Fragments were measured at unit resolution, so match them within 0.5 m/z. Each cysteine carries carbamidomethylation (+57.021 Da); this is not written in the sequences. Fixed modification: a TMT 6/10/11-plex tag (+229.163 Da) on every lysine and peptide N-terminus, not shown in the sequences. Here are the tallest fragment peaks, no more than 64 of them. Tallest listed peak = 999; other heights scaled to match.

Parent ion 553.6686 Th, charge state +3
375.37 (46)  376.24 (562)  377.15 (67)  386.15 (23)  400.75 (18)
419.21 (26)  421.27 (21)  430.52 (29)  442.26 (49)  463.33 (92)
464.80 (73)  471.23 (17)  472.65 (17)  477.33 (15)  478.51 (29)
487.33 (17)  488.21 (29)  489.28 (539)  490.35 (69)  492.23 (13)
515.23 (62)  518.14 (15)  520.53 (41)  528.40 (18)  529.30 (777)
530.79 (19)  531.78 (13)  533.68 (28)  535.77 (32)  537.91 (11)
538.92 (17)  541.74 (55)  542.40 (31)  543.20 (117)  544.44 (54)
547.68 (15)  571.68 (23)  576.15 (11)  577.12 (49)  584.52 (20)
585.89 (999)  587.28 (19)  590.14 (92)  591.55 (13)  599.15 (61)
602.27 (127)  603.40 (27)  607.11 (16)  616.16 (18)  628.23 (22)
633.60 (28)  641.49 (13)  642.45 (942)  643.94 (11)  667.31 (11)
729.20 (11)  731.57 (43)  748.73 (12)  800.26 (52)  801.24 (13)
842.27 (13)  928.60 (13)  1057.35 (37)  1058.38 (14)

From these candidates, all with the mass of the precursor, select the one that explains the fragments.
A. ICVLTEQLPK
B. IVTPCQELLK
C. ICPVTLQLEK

IVTPCQELLK, labeled B. How many b and y ions match? 5 for A, 10 for B and 4 for C.

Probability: 99%
Ions assigned:
mz,ion
376.24,y1
377.15,y1 iso1
442.26,b2
464.80,b6(2+)
489.28,y2
490.35,y2 iso1
515.23,a3
529.30,b7(2+)
543.20,b3
585.89,b8(2+)
602.27,y3
603.40,y3 iso1
642.45,b9(2+)
731.57,y4
800.26,b5
801.24,b5 iso1
1057.35,b7
1058.38,b7 iso1